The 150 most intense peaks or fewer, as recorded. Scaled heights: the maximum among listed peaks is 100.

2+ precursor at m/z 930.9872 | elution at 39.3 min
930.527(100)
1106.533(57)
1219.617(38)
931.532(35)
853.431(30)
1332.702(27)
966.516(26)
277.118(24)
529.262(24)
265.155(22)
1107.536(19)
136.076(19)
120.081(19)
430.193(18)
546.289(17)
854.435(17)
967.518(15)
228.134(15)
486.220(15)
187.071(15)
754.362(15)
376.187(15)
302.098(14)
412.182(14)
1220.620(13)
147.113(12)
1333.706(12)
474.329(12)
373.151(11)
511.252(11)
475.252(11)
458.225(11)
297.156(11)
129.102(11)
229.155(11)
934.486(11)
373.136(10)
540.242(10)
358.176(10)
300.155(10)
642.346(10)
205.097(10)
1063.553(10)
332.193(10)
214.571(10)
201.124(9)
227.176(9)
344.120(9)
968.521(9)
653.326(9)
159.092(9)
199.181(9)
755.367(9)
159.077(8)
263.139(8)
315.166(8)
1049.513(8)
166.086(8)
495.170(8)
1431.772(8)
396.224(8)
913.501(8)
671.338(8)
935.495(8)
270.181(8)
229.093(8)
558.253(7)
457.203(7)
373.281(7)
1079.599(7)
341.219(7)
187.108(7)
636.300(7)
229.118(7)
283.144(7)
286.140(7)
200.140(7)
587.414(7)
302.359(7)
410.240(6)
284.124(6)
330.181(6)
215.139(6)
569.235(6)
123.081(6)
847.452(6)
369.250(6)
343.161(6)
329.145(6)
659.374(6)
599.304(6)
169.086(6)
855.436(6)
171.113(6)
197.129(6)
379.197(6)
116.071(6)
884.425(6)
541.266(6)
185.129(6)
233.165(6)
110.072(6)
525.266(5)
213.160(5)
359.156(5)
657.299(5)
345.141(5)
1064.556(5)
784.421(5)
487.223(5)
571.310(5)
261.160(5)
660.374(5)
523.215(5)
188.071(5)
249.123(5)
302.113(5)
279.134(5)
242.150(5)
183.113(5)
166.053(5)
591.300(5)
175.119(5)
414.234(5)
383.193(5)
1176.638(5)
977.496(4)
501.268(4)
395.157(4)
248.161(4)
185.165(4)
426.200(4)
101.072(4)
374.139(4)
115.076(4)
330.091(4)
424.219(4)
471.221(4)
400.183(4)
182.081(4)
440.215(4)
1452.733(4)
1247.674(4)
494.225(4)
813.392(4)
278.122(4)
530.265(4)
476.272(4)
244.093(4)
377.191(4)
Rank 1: DSVGAVILGDSSTLAE[Methyl]GQK, 90%
Chemical formula: C78H133N21O31
Mass error: +6.6 ppm
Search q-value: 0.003
From protein: ATP synthase subunit alpha 2 (atpA2, Q5ZR99)
Observed mass: 1859.960 Da
Order not fixed by the main ion series: D1-G4, S12-T13, G17-Q18
Ions assigned: y1 at 147.11, y3 at 332.19, y4 at 475.25, y5 at 546.29, y6 at 659.37, y8 at 847.45, y9 at 934.49, y10 at 1049.51, y11 at 1106.53, y12 at 1219.62, y13 at 1332.70, y14 at 1431.77, b4 at 359.16, b5 at 430.19, b6 at 529.26, b7 at 642.35, y1-H2O at 129.10, y3-NH3 at 315.17, y4-NH3 at 458.23, b3-H2O at 284.12, b5-H2O at 412.18, b6-H2O at 511.25, a6 at 501.27, internal-VGA at 228.13, internal-LGD at 286.14, internal-E[Methyl]GQ at 329.15, internal-GAVI at 341.22, internal-AE[Methyl]GQ at 400.18, imm Q at 101.07, b6 13C at 530.27, y6 13C at 660.37, y9 13C at 935.50, y11 13C at 1107.54, y12 13C at 1220.62, y13 13C at 1333.71

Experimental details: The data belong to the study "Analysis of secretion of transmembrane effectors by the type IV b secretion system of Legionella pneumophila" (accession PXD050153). The sample was taken from Legionella pneumophila. The protease here was trypsin. Fragmentation was carried out by HCD, with Q Exactive as the instrument.